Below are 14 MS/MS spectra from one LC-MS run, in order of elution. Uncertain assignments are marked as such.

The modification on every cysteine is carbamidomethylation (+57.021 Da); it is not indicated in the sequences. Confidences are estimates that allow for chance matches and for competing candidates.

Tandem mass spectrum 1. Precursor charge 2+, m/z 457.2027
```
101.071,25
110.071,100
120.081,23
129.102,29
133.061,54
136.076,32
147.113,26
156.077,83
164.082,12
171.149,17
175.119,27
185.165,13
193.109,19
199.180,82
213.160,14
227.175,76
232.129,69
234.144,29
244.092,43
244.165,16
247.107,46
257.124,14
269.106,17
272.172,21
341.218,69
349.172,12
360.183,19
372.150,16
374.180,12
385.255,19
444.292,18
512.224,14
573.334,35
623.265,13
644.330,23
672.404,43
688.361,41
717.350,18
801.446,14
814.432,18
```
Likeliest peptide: not identified

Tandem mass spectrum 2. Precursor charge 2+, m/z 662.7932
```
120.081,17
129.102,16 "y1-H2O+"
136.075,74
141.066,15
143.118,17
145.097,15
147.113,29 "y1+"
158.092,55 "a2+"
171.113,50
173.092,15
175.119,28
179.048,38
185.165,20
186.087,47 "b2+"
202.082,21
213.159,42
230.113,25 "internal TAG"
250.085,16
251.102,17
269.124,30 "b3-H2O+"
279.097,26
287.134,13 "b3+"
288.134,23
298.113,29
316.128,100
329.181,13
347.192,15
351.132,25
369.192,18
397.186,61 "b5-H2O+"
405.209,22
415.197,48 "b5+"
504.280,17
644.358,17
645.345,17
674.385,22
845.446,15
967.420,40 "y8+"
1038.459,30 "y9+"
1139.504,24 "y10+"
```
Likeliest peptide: NATAGTCEEMIK - speculative; or NATAGTCEEMLK - speculative
The sequence fits with Ile and with Leu.

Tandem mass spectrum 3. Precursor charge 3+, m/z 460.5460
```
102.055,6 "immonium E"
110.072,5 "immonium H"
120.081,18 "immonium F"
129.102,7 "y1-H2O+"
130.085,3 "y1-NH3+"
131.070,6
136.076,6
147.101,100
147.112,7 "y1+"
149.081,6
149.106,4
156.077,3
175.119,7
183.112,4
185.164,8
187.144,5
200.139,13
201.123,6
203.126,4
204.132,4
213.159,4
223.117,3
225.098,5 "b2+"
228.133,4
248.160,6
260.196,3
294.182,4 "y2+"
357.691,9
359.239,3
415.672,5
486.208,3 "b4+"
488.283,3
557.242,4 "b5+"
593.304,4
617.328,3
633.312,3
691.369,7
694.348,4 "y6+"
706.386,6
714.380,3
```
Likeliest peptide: SHFNAEGDVEFK - good

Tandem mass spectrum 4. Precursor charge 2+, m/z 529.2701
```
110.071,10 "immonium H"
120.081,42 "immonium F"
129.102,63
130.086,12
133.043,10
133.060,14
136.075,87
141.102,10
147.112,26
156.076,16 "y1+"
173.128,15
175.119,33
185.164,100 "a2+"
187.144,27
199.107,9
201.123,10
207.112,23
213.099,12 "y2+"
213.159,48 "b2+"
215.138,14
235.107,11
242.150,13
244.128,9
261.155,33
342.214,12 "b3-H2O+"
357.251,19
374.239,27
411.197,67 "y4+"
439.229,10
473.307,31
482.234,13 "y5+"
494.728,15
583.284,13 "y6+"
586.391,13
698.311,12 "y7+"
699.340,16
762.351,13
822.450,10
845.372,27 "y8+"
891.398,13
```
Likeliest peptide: IVFDTAPTGH - firm

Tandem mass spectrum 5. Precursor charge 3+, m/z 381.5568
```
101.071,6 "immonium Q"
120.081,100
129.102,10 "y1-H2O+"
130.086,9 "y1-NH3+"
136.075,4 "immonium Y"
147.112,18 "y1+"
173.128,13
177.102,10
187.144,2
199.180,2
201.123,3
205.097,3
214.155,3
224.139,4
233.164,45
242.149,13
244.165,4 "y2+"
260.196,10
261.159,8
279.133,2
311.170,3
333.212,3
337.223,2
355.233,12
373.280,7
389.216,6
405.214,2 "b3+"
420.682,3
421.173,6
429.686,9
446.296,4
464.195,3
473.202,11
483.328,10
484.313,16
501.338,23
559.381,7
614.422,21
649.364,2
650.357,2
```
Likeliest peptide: YLQLPVNAPK - speculative

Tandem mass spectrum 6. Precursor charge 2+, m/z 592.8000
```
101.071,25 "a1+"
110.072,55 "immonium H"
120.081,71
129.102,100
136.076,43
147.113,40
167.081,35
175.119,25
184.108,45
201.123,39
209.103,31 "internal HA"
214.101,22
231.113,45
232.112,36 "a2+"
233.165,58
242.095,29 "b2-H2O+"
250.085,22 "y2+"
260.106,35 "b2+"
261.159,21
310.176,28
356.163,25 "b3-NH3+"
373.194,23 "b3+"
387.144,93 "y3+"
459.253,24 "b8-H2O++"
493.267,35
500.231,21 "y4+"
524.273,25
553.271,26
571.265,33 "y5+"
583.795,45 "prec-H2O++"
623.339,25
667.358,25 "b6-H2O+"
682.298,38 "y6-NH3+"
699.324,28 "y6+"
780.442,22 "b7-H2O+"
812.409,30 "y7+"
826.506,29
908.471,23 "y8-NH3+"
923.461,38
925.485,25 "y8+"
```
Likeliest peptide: QMLIQAIHAC - firm

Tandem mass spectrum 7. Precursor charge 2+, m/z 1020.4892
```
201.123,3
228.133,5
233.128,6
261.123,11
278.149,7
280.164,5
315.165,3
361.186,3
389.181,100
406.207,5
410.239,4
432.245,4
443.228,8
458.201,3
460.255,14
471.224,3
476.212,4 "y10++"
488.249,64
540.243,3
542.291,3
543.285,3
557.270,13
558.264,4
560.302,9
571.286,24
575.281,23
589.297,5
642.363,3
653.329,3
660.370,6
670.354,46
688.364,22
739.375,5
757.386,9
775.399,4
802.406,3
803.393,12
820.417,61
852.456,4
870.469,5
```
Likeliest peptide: SGYLNTVAVSPDGSLCASGGK - speculative; or M[+15.9949]MPVVYTEVDGGRLGDER - speculative
More than one peptide fits the precursor and some of the fragments.

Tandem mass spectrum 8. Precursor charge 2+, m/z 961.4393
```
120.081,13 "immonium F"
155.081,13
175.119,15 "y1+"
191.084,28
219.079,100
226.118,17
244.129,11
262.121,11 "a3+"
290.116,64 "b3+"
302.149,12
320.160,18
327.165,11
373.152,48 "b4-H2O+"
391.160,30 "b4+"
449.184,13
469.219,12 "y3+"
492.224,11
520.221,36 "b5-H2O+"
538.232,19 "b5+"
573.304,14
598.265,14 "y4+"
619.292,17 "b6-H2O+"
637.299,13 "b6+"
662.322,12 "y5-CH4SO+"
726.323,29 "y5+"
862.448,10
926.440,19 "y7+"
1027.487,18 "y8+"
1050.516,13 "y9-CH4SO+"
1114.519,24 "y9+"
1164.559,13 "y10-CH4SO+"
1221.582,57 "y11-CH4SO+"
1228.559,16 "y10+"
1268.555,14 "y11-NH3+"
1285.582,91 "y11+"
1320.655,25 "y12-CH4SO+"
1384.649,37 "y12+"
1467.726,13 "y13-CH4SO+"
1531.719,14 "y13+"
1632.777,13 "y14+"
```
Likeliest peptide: MASTFVGNSTSIQEM[+15.9949]FR - firm

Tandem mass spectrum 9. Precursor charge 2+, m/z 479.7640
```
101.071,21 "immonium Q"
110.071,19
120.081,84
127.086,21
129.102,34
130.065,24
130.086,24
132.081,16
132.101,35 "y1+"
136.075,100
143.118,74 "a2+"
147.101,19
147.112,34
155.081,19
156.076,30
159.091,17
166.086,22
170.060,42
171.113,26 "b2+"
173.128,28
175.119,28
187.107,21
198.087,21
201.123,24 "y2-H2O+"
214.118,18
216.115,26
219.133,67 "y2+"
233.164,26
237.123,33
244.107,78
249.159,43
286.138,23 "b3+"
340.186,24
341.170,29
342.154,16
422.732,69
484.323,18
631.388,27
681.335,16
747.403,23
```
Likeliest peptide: GIDVQQVSL - good

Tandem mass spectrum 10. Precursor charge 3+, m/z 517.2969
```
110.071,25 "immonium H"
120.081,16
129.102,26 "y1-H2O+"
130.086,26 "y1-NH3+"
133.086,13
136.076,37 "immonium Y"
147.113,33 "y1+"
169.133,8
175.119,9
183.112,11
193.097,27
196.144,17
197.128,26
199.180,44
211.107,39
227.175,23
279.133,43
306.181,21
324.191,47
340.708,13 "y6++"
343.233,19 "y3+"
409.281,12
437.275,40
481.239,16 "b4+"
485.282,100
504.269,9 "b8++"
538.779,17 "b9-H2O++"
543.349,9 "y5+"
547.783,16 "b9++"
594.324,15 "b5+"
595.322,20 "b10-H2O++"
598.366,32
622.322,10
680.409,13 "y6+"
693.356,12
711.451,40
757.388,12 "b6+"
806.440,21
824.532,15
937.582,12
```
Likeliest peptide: QIE[-18.0106]QIYLHSLPVK - fair

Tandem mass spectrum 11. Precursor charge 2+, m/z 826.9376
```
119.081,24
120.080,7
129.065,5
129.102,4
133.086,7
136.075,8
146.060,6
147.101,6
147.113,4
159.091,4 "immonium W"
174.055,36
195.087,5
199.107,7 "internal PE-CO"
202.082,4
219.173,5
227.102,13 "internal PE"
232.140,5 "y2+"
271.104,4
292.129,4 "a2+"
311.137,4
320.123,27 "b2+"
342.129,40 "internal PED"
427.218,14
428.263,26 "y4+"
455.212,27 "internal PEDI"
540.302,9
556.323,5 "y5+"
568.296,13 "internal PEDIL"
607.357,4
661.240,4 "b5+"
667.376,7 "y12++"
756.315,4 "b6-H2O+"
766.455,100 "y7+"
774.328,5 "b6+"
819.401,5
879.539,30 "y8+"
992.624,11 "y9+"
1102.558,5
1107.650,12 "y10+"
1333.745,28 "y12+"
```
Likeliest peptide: TW[+31.9898]PEDILPLQPVGR - good

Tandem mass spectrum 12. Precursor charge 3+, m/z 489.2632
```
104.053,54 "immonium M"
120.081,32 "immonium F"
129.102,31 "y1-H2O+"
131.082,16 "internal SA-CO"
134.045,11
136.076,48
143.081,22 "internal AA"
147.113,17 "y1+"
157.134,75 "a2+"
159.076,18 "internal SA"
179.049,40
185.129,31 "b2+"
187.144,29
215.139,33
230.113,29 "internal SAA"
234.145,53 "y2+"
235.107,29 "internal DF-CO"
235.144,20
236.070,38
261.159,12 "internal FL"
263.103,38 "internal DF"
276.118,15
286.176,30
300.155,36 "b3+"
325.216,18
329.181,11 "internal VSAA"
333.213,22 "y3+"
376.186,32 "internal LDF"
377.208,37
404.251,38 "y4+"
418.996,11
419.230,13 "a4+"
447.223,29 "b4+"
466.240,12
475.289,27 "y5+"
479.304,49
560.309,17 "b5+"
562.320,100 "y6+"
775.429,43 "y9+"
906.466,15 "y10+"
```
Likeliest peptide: ALDFLMGGVSAAVSK - firm

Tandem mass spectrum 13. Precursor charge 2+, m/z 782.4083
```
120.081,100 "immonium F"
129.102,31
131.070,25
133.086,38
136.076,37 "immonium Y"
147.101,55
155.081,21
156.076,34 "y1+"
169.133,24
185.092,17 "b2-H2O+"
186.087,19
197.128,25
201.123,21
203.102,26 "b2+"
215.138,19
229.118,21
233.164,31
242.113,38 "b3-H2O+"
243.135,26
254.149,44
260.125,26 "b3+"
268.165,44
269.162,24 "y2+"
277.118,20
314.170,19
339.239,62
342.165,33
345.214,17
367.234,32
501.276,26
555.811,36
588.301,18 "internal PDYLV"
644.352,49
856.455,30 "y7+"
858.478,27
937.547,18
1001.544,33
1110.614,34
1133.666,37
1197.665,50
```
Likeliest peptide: TTGLTSFPDYLVLH - fair

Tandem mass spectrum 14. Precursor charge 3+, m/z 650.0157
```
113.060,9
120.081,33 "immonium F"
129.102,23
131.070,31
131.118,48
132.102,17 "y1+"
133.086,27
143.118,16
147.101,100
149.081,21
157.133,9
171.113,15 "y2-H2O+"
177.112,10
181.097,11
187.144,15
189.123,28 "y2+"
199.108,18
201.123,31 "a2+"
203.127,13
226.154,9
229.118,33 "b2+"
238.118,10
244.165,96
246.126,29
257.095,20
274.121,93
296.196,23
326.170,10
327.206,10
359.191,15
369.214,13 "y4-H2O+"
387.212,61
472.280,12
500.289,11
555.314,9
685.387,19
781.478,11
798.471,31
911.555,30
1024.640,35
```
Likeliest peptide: VETGMIKPGMVVTFAPTGL - tentative

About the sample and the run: Sampled organism(s): Arabidopsis thaliana. Experimental condition: material: anthers; time: flower stage 12-15; genotype: QQS overexpression (35S:QQS-GFP); extract: anti-GFP immunoprecipitation. Cleavage enzyme: trypsin. Acquired on LTQ with HCD.